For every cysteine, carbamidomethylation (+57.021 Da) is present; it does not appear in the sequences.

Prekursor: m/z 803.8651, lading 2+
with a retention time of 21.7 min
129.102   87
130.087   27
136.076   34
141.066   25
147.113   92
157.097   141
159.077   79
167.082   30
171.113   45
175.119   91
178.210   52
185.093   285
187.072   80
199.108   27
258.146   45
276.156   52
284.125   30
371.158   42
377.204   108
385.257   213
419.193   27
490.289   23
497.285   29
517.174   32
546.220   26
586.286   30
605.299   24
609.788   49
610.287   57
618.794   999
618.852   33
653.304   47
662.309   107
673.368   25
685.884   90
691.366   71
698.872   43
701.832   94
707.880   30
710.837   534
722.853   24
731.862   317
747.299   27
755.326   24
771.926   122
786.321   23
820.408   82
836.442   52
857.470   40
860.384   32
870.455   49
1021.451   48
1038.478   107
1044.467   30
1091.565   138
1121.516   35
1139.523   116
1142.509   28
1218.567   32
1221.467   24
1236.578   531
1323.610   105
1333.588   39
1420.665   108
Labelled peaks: 147.113 y_1 | 276.156 y_2 | 377.204 y_3 | 490.289 y_4 | 691.366 y_6 | 820.408 y_7 | 1038.478 y_8 | 1139.523 y_9 | 1236.578 y_10 | 618.794 y_10 2+ | 1323.610 y_11 | 662.309 y_11 2+ | 1420.665 y_12 | 710.837 y_12 2+ | 187.072 b_2 | 284.125 b_3 | 371.158 b_4 | 129.102 y_1-H2O | 130.087 y_1-NH3 | 258.146 y_2-H2O | 1021.451 y_8-NH3 | 1121.516 y_9-H2O | 1218.567 y_10-H2O | 609.788 y_10-H2O 2+ | 653.304 y_11-H2O 2+ | 701.832 y_12-H2O 2+ | 159.077 a_2 | 157.097 internal PS-CO | 167.082 internal PS-H2O | 171.113 internal PT-CO | 185.093 internal PS | 199.108 internal PT | 546.220 internal PTW(+31.99)E | 747.299 internal PTW(+31.99)ESN | 610.287 y_10-H2O 2+ M+1
Interpretation: GEPSPTW(+31.99)ESNITEK (confidence 90%)
Modifications: dioxidation on W7; Molecular formula: C68H103N17O28; Monoisotopic mass: 1605.7158 Da; Bond coverage: 11 of 13; Source protein: Histone-lysine N-methyltransferase SETD5 (SETD5, Q9C0A6); Species: Homo sapiens; Precursor neutral mass: 1605.716 Da; Residues whose order the peaks leave open: G1-E2, S9-N10

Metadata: The sample is from Homo sapiens. The sample: material: cells; genotype: overexpression of Flag-tagged SETD5 and OGT; treatment: Thiamet-G (OGA inhibitor); extract: anti-FLAG immunoprecipitation, SETD5 gel band in-gel tryptic digest. Proteins were subjected to digestion with trypsin. The spectra come from Orbitrap Fusion Lumos, and fragmentation was by HCD.